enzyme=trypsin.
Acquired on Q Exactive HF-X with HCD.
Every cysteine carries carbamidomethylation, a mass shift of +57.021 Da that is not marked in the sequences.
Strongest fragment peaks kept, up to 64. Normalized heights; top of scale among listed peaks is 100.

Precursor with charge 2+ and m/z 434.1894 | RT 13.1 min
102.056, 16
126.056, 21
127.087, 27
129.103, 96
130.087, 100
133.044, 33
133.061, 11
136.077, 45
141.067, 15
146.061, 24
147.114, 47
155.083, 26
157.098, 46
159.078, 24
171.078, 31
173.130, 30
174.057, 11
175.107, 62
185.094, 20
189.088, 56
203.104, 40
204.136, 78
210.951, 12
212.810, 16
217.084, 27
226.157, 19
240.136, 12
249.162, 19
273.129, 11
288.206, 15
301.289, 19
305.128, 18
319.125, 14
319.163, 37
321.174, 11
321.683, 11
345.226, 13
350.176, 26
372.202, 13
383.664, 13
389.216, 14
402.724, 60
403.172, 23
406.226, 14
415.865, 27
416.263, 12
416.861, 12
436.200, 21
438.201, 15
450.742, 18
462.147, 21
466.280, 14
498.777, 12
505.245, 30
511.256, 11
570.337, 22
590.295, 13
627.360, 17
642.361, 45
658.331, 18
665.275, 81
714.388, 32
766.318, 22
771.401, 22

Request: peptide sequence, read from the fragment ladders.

The precursor has m/z 434.1894 and charge 2+, which gives a neutral mass of 866.364 Da.

y series, C-terminal residue first, counted from water plus a proton (19.018):
y1 147.114: +128.096 = K
y2 204.136: +57.022 = G
y3 319.163: +115.027 = D
y4 505.245: +186.082 = W
y5 665.275: +160.030 = C(+57.02)
y6 766.318: +101.043 = T
Between the last y ion and the whole peptide (MH+): 101.05 = T

The matching sequence is TTCWDGK, which has a calculated mass of 866.359 Da.

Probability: 0.99
Peak labels: y1-H2O = 129.10 | y1-NH3 = 130.09 | imm. C(cam) = 133.04 | y1 = 147.11 | a2 = 175.11 | b2-H2O = 185.09 | b2 = 203.10 | y2 = 204.14 | y3 = 319.16 | y6^2 = 383.66 | internal CWD = 462.15 | y4 = 505.25 | y5 = 665.28 | y6 = 766.32